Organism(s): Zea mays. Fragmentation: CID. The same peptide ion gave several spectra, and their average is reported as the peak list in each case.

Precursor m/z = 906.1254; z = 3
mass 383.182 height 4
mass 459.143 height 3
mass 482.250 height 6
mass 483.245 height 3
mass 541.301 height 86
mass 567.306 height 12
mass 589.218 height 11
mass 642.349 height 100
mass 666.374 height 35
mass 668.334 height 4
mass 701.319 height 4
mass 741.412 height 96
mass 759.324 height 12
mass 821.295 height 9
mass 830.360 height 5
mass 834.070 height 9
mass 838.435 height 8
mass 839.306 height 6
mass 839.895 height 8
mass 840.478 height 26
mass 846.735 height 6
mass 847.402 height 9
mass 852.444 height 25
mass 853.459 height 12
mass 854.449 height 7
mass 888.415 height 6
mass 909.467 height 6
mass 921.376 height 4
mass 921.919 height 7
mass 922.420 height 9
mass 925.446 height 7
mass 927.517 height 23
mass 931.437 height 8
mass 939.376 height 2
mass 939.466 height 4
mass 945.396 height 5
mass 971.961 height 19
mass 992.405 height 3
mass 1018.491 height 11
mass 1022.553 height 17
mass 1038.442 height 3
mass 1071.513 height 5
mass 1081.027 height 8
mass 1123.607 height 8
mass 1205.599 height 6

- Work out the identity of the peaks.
  642.349	y6
741.412	y7
541.301	y5
666.374	b7
840.478	y8
852.444	b8
927.517	y9
1022.553	b10
853.459	b8 isotope
567.306	b6
1123.607	b11
854.449	b8 2nd isotope
909.467	b9
482.250	internal-PGDLV
1205.599	y11
668.334	internal-PGDLVW
383.182	internal-PGDL
483.245	internal-PGDLV isotope

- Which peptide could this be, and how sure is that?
  LAPGDLVWGITGW(ox)EDYSVVTPPATR (secure)

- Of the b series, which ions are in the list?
  b6, b7, b8, b9, b10 and b11.

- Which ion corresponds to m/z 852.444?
  m/z 852.444: b8, the first 8 residues (LAPGDLVW), charge 1+.

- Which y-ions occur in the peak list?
  y5, y6, y7, y8, y9 and y11.

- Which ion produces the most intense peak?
  Assignment for m/z 642.349: y6, i.e. the last 6 residues (TPPATR), charge 1+.